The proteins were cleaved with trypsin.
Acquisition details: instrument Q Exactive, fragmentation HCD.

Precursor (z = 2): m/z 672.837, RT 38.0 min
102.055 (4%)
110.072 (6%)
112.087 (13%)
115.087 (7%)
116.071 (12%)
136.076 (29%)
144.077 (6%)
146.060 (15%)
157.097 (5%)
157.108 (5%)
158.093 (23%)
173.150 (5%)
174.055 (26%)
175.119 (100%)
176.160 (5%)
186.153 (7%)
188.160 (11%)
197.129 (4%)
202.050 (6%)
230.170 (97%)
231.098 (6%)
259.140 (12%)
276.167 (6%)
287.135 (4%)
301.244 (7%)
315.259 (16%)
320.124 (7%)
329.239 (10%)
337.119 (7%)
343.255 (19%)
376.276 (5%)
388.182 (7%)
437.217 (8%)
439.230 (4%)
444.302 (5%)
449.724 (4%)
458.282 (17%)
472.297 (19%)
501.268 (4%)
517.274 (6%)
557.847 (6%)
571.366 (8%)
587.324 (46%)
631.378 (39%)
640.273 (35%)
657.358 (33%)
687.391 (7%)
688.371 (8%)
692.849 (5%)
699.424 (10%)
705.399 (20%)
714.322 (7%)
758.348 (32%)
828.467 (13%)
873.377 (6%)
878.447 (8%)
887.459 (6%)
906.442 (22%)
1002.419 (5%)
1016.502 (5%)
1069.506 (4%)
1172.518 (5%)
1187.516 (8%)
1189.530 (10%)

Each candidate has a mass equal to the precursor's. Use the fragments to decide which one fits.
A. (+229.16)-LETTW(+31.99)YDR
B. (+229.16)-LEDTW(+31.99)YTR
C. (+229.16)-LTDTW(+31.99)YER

Best fit: B
Matches (b and y ions) = 5 for A, 12 for B and 5 for C.

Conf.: 90%
Assigned peaks: 175.12 y1 | 276.17 y2 | 439.23 y3 | 758.35 y5 | 873.38 y6 | 1002.42 y7 | 343.26 b1 | 472.30 b2 | 587.32 b3 | 688.37 b4 | 906.44 b5 | 1069.51 b6 | 157.11 y1-18 | 158.09 y1-17 | 259.14 y2-17 | 640.27 y4-17 | 315.26 a1 | 444.30 a2 | 878.45 a5 | 320.12 TW(+31.99) internal | 102.06 imm(E) | 112.09 imm(R-17) | 136.08 imm(Y) | 230.17 tag ion